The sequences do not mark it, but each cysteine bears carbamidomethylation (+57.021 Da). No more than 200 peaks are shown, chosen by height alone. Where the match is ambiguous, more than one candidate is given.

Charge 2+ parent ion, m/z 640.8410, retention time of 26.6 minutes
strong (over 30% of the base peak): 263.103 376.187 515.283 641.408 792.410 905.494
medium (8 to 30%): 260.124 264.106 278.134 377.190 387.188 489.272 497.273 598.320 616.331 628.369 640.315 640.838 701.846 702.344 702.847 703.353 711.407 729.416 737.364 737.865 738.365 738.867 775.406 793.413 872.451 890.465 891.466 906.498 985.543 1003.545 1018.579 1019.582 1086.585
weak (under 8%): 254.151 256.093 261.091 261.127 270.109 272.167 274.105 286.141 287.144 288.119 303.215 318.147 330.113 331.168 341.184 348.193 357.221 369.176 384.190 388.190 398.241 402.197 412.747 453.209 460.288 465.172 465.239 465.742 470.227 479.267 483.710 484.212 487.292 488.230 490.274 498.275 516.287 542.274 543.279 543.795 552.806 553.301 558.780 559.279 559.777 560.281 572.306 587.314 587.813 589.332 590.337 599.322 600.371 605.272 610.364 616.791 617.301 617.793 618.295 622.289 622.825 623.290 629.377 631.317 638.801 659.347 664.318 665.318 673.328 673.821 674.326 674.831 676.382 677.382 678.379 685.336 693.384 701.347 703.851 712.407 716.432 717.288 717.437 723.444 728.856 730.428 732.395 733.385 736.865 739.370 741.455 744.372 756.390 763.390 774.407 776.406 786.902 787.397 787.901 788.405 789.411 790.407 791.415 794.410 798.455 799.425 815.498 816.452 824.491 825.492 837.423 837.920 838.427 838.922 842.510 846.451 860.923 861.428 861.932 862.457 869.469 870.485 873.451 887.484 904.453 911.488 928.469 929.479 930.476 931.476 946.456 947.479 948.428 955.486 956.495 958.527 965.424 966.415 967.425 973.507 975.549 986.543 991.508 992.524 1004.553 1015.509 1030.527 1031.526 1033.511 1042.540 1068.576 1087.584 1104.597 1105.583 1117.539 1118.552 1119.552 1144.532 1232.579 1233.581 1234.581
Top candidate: DFIIKDGTITSA
Chance of being right: 99%
Mods: none
Mass error: +1.1 ppm
Explained intensity: 42%
Bonds covered: 9 of 11
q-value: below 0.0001
Protein match: Alkaline phosphatase (MXAN_1389, Q1DCH7)
Observed mass: 1279.667 Da
Peaks accounted for:
256.093 → DGT-H2O internal
260.124 → y3-H2O
261.127 → y3-H2O iso1
263.103 → b2
264.106 → b2 iso1
274.105 → DGT internal
278.134 → y3
348.193 → a3
376.187 → b3
377.190 → b3 iso1
387.188 → DGTI internal
388.190 → DGTI internal iso1
402.197 → KDGT internal
489.272 → b4
490.274 → b4 iso1
543.795 → b10-H2O^2
552.806 → b10^2
587.314 → b11-H2O^2
587.813 → b11-H2O^2 iso1
640.838 → p^2
664.318 → y7
732.395 → b6
774.407 → y8-H2O
789.411 → b7
792.410 → y8
793.413 → y8 iso1
794.410 → y8 iso2
872.451 → b8-H2O
873.451 → b8-H2O iso1
887.484 → y9-H2O
890.465 → b8
891.466 → b8 iso1
905.494 → y9
906.498 → y9 iso1
975.549 → a9
985.543 → b9-H2O
986.543 → b9-H2O iso1
1003.545 → b9
1004.553 → b9 iso1
1018.579 → y10
1019.582 → y10 iso1
1086.585 → b10-H2O
1087.584 → b10-H2O iso1
1104.597 → b10

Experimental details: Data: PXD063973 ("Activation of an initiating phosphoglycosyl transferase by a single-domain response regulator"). The sample was taken from Myxococcus xanthus DK 1622. Sample conditions: strain: DK1622 background; material: cells. For digestion, trypsin was used. The measurements used Orbitrap Exploris 480 as the mass spectrometer and HCD for fragmentation.